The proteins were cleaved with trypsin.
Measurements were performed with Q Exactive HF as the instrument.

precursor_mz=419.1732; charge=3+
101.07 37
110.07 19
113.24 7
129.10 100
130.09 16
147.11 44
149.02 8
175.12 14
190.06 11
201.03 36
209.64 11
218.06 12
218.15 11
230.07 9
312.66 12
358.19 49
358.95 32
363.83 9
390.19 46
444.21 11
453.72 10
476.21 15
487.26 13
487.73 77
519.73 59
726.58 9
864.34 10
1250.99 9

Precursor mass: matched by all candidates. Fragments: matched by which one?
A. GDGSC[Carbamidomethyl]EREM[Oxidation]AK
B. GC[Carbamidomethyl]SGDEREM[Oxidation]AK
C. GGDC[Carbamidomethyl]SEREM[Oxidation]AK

B - GC[Carbamidomethyl]SGDEREM[Oxidation]AK. Matched b and y ions stand at 4 for A, 6 for B and 4 for C.

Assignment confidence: confident
Fragment matches: 129.10 is y(1)-H2O, 130.09 is y(1)-NH3, 147.11 is y(1), 190.06 is a(2), 218.06 is b(2), 218.15 is y(2), 358.19 is y(6)-CH4SO(2+), 390.19 is y(6)(2+), 444.21 is y(8)-CH4SO(2+), 476.21 is y(8)(2+), 487.73 is y(9)-CH4SO(2+), 519.73 is y(9)(2+)